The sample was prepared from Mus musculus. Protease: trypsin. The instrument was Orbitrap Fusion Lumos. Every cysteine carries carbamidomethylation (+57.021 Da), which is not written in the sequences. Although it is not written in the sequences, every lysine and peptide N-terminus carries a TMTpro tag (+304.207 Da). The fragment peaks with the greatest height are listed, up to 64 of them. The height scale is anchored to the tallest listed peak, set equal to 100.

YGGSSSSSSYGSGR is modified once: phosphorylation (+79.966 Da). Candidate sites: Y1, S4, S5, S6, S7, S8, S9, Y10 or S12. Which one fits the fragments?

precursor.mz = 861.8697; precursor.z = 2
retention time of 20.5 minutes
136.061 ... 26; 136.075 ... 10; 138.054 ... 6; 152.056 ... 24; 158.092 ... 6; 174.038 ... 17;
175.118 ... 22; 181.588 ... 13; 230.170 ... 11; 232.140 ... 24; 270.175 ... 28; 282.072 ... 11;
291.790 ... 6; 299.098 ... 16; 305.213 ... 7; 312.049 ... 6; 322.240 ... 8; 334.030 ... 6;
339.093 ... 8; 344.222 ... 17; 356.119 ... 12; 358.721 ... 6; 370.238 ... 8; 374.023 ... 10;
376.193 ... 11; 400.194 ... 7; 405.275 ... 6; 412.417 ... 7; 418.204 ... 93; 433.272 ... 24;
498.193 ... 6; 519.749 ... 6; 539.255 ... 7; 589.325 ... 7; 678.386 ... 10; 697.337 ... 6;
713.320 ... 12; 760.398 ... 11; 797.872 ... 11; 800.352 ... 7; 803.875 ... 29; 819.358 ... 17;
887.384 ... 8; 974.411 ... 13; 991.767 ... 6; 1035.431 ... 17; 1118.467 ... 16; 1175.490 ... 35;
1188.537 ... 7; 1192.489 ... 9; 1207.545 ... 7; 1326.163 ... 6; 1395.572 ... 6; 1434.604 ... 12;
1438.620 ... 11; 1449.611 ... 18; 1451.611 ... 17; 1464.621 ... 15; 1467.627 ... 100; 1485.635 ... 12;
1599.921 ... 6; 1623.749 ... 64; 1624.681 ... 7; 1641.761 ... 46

There is a fit between y12 at 1118.467 and y13 at 1175.490 and Y1, and none between y12 at 1118.467 and y13 at 1175.490 and S4. Take y10 at 974.411, y12 at 1118.467 and y13 at 1175.490: this evidence fits Y1 and not S5. The evidence from y10 at 974.411, y12 at 1118.467 and y13 at 1175.490 fits Y1 and not S6. The modification is placed on Y1, which gives Y(ph)GGSSSSSSYGSGR.

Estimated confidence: 85%
Alternatives: YGGS(ph)SSSSSYGSGR (15%)
Explained peaks under the best match: {"136.075": "immonium Y", "158.092": "y1-NH3", "175.118": "y1", "232.140": "y2", "305.213": "cleaved tag", "376.193": "y4", "539.255": "y5", "713.320": "y7", "800.352": "y8", "887.384": "y9", "974.411": "y10", "1118.467": "y12", "1175.490": "y13"}